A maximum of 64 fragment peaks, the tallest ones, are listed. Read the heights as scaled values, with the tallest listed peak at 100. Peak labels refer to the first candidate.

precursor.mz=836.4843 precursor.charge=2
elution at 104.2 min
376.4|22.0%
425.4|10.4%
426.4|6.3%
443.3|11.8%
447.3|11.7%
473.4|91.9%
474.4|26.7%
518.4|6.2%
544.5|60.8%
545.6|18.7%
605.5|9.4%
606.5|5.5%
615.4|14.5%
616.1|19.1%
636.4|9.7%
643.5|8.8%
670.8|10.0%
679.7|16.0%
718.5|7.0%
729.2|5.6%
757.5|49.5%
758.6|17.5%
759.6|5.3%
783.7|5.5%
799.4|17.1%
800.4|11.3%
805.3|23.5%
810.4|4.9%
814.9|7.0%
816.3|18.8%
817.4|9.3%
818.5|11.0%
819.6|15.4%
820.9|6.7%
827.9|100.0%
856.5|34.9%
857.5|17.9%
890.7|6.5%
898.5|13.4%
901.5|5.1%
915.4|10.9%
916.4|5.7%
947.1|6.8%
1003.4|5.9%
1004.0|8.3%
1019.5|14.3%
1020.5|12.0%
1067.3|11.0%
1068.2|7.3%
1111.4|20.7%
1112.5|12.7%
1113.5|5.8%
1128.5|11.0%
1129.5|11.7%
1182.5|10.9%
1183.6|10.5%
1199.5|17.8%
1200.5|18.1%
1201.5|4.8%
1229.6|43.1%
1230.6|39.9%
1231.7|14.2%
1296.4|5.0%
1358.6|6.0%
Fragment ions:
y1: 376.4
y2: 473.4
y3: 544.5
y4: 643.5
y5: 757.5
y6: 856.5
y7: 1019.5
y9: 1229.6
y9^2: 615.4
y11^2: 729.2
b4: 443.3
b7: 816.3
b8: 915.4
b10: 1128.5
b11: 1199.5
b6-NH3: 636.4
b7-NH3: 799.4
b8-NH3: 898.5
b10-NH3: 1111.4
b11-NH3: 1182.5
precursor-H2O^2: 827.9
y2+i: 474.4
y3+i: 545.6
y5+i: 758.6
b7-NH3+i: 800.4
b7+i: 817.4
y6+i: 857.5
b8+i: 916.4
b10-NH3+i: 1112.5
y9+i: 1230.6
Proposed peptide: QSVQPLYVNVAPK[TMT6plex] (confident, 99%)
PTMs: a TMT 6/10/11-plex tag on K13
Formula: C74[13C]4H127N18[15N]O21
Theoretical neutral mass: 1670.9558 Da
Mass error: -1.1 ppm
Share of listed intensity explained: 70%
Bonds covered: 9 of 12
Measured neutral mass: 1670.954 Da

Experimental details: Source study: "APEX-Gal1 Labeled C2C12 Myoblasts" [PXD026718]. This sample is of Mus musculus origin. Sample conditions: strain: C2C12; material: myoblast cells; treatment: APEX-galectin-1 proximity labeling; extract: streptavidin enrichment of biotinylated proteins. The protease used was trypsin. The fragmentation method was CID, and the measurements were made on Orbitrap Fusion. Low-resolution MS/MS; allow 0.5 m/z on fragment masses.